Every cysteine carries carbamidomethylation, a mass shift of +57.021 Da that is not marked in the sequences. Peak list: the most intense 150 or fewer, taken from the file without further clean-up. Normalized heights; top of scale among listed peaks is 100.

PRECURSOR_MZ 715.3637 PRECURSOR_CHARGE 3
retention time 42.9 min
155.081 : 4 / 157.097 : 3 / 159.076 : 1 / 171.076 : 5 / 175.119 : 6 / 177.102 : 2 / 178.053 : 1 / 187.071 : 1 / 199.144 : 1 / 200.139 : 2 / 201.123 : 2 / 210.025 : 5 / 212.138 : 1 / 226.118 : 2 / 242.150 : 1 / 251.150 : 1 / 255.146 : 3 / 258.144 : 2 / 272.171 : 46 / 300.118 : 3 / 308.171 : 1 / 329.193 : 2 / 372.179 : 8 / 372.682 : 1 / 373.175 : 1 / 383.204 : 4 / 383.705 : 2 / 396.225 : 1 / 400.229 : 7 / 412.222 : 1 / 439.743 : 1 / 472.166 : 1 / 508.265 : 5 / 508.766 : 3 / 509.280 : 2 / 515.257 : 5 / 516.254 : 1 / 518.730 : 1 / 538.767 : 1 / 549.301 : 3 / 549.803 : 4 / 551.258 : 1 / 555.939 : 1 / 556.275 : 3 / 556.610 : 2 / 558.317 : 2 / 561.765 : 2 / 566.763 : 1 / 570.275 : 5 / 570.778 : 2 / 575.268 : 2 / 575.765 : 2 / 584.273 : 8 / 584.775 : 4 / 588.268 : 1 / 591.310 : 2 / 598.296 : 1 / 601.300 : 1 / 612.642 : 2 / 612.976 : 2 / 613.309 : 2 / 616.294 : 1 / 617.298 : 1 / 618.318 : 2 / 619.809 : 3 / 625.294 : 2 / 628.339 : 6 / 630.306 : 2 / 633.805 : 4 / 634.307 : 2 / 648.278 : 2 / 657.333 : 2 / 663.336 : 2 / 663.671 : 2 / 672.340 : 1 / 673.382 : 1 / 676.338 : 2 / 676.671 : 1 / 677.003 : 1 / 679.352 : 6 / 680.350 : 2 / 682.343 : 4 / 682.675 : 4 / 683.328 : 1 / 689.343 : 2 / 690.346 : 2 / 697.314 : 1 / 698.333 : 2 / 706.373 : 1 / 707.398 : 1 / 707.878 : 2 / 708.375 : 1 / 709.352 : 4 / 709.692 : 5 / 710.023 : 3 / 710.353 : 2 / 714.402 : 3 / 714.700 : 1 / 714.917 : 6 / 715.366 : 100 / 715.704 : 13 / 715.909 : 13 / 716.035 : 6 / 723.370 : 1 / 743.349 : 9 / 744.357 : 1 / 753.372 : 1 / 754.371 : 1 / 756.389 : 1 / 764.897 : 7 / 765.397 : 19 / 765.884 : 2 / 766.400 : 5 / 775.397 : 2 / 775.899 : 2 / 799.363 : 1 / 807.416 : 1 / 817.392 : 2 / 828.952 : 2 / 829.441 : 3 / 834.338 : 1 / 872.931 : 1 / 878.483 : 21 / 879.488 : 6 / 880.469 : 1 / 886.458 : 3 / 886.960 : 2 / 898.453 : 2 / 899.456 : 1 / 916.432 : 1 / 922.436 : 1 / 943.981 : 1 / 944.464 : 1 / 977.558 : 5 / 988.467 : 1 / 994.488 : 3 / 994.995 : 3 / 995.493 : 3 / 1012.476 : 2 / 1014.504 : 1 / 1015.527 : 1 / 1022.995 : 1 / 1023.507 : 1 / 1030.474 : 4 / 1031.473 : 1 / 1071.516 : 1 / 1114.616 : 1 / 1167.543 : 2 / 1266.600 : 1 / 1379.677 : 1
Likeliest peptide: VGTDDKNSVNHVIHIDQPR, probability 99%
PTMs: none
Elemental formula: C90H146N30O31
Theoretical neutral mass: 2143.0770 Da
Precursor error: -3.6 ppm
Share of listed intensity explained: 67%
Organism: Homo sapiens
Neutral mass: 2143.069 Da
Order not shown by the fragments: S8-V9
Ions assigned: y1 = 175.119; y2 = 272.171; y3 = 400.229; y4 = 515.257; y5 = 628.339; y6 = 765.397; y6²⁺ = 383.204; y7 = 878.483; y7²⁺ = 439.743; y8 = 977.558; y9 = 1114.616; y12²⁺ = 707.878; y13²⁺ = 764.897; y14²⁺ = 828.952; y15²⁺ = 886.458; y16²⁺ = 943.981; y17²⁺ = 994.488; y17³⁺ = 663.336; y18²⁺ = 1022.995; y18³⁺ = 682.343; b2 = 157.097; b3 = 258.144; b4 = 373.175; b6 = 616.294; b9 = 916.432; b10 = 1030.474; b11 = 1167.543; b11²⁺ = 584.273; b12 = 1266.600; b12²⁺ = 633.805; b13 = 1379.677; b16²⁺ = 872.931; y2-NH3 = 255.146; y9-NH3²⁺ = 549.301; y13-NH3²⁺ = 756.389; y18-NH3²⁺ = 1014.504; b8-H2O = 799.363; b10-H2O = 1012.476; b11-H2O²⁺ = 575.268; b12-NH3²⁺ = 625.294; precursor-H2O³⁺ = 709.352; precursor³⁺ = 715.366; int GT = 159.076; int QP = 226.118; int IH = 251.150; y6²⁺ M+1 = 383.705; b11-H2O²⁺ M+1 = 575.765; b11²⁺ M+1 = 584.775; b6 M+1 = 617.298; b12²⁺ M+1 = 634.307; y17³⁺ M+1 = 663.671; y18³⁺ M+1 = 682.675; y12²⁺ M+1 = 708.375; precursor-H2O³⁺ M+1 = 709.692; precursor-H2O³⁺ M+2 = 710.023; precursor-H2O³⁺ M+3 = 710.353; precursor³⁺ M+1 = 715.704; precursor³⁺ M+2 = 716.035; y6 M+1 = 766.400; y7 M+1 = 879.488; y15²⁺ M+1 = 886.960; y17²⁺ M+1 = 994.995; y17²⁺ M+2 = 995.493; b10 M+1 = 1031.473

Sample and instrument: This sample is of Homo sapiens origin. The sample: material: lung tissue; clinical group: adjacent non-malignant lung tissue; method: nanoLC-MS/MS, Q Exactive Plus, data-dependent, label-free. How were the ions fragmented? By HCD.